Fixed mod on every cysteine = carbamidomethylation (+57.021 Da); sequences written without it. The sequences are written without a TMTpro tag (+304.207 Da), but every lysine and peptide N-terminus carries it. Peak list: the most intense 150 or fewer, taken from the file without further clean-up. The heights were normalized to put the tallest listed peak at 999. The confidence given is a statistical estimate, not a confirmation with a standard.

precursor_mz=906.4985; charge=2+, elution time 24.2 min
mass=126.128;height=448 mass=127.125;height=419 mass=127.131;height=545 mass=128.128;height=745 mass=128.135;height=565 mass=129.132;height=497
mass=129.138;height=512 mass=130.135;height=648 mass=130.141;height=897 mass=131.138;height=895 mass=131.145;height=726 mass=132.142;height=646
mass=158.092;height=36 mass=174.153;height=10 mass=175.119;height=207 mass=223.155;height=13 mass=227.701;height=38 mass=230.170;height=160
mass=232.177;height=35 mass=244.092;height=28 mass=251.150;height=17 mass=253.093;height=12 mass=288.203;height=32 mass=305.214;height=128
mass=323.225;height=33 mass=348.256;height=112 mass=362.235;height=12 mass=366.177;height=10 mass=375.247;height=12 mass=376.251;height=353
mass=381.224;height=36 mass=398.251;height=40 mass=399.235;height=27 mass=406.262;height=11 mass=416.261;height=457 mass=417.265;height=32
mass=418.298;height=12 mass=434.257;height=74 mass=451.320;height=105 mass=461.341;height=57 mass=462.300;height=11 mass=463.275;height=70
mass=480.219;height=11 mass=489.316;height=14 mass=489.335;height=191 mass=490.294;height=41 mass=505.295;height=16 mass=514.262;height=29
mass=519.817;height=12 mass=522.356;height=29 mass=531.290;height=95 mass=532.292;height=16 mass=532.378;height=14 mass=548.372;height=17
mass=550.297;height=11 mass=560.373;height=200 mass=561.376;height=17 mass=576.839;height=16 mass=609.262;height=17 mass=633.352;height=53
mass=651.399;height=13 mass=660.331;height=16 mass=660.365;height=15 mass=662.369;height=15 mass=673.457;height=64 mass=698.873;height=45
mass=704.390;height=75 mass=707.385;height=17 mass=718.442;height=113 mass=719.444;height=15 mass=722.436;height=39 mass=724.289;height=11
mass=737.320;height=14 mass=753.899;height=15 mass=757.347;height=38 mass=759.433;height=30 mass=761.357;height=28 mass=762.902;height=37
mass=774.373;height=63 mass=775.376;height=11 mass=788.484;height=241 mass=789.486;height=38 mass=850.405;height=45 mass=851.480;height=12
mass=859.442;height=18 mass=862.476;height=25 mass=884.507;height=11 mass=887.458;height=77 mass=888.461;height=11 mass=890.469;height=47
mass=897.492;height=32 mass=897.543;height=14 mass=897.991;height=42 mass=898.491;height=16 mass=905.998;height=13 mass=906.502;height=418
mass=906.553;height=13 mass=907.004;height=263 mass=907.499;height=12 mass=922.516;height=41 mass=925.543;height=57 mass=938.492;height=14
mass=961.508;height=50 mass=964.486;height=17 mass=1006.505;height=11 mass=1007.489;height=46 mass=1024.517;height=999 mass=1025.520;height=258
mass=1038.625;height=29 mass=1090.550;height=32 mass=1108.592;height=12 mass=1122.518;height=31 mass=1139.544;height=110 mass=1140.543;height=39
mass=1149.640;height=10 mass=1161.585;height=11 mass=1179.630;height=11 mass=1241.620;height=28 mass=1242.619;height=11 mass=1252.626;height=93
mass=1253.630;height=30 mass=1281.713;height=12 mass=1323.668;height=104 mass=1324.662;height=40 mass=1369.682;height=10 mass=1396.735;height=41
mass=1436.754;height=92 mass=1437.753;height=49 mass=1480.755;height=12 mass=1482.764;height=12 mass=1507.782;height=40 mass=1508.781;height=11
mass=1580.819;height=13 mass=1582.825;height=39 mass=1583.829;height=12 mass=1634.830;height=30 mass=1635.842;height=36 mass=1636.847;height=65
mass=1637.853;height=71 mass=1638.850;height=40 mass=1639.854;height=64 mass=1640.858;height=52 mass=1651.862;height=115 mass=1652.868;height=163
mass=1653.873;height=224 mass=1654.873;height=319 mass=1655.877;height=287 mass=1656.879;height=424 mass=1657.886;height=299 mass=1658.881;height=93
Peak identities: y1 at 175.119, y2 at 288.203, y3 at 416.261, y4 at 531.290, y5 at 660.331, y6 at 774.373, y7 at 887.458, y8 at 1024.517, y9 at 1139.544, y10 at 1252.626, y11 at 1323.668, y12 at 1436.754, b1 at 376.251, b2 at 489.335, b3 at 560.373, b4 at 673.457, b5 at 788.484, b6 at 925.543, b6++ at 463.275, b7 at 1038.625, b7++ at 519.817, b8++ at 576.839, b9 at 1281.713, b10 at 1396.735, b10++ at 698.873, b11++ at 762.902, y1-NH3 at 158.092, y3-H2O at 398.251, y3-NH3 at 399.235, y4-NH3 at 514.262, y6-NH3 at 757.347, y8-H2O at 1006.505, y8-NH3 at 1007.489, y9-NH3 at 1122.518, b11-NH3 at 1507.782, b11-H2O++ at 753.899, a1 at 348.256, a2 at 461.341, a3 at 532.378, a6 at 897.543, precursor-H2O++ at 897.492, precursor-NH3++ at 897.991, precursor++ at 906.502, internal HL-CO at 223.155, internal NE at 244.092, internal HL at 251.150, internal DH at 253.093, internal IDH at 366.177, internal DHLN at 480.219, cleaved tag at 305.214, tag reporter at 126.128, tag reporter at 127.125, tag reporter at 127.131, tag reporter at 128.128, tag reporter at 128.135, tag reporter at 129.132, tag reporter at 129.138, tag reporter at 130.135, tag reporter at 130.141, tag reporter at 131.138, tag reporter at 131.145, tag reporter at 132.142, y3 M+1 at 417.265, y4 M+1 at 532.292, b3 M+1 at 561.376, y6 M+1 at 775.376, b5 M+1 at 789.486, y7 M+1 at 888.461, precursor-NH3++ M+1 at 898.491, precursor++ M+1 at 907.004, precursor++ M+2 at 907.499, y8 M+1 at 1025.520, y9 M+1 at 1140.543, y10 M+1 at 1253.630, y11 M+1 at 1324.662, y12 M+1 at 1437.753, b11-NH3 M+1 at 1508.781
Peptide call: ALAIDHLNEDQLR 0.99
Formula: C72[13C]7H131N21[15N]2O25
Theoretical neutral mass: 1810.9862 Da
Precursor error: -2.1 ppm
Matched intensity: 77%
Protein match: Troponin T, cardiac muscle (Tnnt2, P50752)
Protein positions: 231-243

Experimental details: This one is from Mus musculus. Sample details: strain: C57BL/6J; material: embryonic heart ventricle; time: embryonic day 15.5; multiplexed genotypes: wild type and homozygous Actn2 p.Met228Thr (6 each). Digested with trypsin. Which instrument? Q Exactive HF.